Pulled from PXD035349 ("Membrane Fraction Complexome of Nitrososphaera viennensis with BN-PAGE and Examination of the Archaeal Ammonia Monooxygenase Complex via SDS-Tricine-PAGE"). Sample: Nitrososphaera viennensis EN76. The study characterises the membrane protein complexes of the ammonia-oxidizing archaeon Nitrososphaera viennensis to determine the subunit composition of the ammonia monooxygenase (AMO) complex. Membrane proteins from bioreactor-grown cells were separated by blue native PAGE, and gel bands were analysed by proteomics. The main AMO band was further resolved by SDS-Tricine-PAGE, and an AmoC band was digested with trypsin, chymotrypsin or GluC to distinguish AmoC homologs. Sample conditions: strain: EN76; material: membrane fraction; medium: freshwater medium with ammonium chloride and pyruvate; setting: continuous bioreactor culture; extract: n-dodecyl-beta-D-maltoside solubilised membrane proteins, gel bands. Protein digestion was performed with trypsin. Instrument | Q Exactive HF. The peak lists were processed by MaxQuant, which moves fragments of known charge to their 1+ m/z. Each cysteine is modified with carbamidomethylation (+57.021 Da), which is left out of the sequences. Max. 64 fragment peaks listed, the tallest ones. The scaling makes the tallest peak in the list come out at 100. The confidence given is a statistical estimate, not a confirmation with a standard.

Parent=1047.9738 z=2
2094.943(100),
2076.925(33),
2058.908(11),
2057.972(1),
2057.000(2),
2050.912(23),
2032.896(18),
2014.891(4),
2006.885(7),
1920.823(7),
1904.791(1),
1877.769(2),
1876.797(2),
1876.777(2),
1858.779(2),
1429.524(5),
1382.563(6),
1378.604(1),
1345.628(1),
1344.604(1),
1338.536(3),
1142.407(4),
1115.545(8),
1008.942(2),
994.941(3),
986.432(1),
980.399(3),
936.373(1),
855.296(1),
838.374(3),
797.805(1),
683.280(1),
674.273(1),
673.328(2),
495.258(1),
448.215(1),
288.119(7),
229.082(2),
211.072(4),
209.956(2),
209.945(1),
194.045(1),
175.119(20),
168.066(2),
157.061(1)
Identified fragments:
- y1+, 175.119
- y4+, 448.215
- y6+, 673.328
- y10+, 1115.545
- y12+, 1344.604
- b9+, 980.399
- b18+, 1920.823
- y14-NH3++, 797.805
- precursor+, 2094.943
Sequence: VAITVNDNDLNTNPQGTDR and a calcium ion in place of two protons (+37.947 Da), position not fixed by the fragments, 0.40
Observed mass: 2093.933 Da